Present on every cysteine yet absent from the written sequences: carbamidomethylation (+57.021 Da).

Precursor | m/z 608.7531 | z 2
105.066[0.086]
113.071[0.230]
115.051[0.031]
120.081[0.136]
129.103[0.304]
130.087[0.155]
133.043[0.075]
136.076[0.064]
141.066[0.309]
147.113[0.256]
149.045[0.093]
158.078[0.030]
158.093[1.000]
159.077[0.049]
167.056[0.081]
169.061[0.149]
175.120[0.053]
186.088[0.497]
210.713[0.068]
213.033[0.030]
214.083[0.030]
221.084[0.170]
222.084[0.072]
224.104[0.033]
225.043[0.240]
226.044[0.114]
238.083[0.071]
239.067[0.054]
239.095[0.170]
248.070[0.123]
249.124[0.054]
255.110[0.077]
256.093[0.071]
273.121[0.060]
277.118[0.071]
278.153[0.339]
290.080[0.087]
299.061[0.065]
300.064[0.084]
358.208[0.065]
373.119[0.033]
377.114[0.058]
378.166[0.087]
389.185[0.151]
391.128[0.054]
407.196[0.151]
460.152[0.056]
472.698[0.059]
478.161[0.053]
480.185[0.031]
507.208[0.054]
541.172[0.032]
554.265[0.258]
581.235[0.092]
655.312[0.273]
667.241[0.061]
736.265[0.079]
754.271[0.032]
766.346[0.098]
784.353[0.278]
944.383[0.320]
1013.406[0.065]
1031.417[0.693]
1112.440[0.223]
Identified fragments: 147.113 y1 +K, 278.153 y2 +M, 407.196 y3 +E, 554.265 y4 +F, 655.312 y5 +T, 784.353 y6 +E, 944.383 y7 +C, 472.698 y7^2+, 1031.417 y8 +S, 186.088 b2 +NA, 273.121 b3 +S, 129.103 y1-18, 130.087 y1-17, 389.185 y3-18, 766.346 y6-18, 1013.406 y8-18, 507.208 y8-18^2+, 169.061 b2-17, 255.110 b3-18, 256.093 b3-17, 158.093 a2, 141.066 internal-AS-18, 159.077 internal-AS, 248.070 internal-SC, 249.124 internal-TF, 277.118 internal-FE, 290.080 internal-CE, 373.119 internal-CET-18, 377.114 internal-SCE, 378.166 internal-ETF, 391.128 internal-CET, 478.161 internal-SCET, 120.081 immonium F, 133.043 immonium C(cam)
Call: NASCETFEMK, 99%
Mods: only the fixed ones
Theoretical neutral mass: 1215.4900 Da
Precursor error: +1.3 ppm
Share of listed intensity explained: 72%
Bond coverage: 8 of 9
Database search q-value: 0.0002
Protein match: DUF1540 domain-containing protein (CD630_23750, Q185P6)
Protein positions: 93-102
Protein's organism: Clostridioides difficile

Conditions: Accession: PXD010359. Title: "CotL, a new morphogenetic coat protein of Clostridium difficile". The biological material was derived from Clostridioides difficile 630. Recorded for this sample: strain: 630; material: spores; extract: total spore proteins, urea 8 M. The proteins had been digested by trypsin. Acquired on Q Exactive HF with HCD.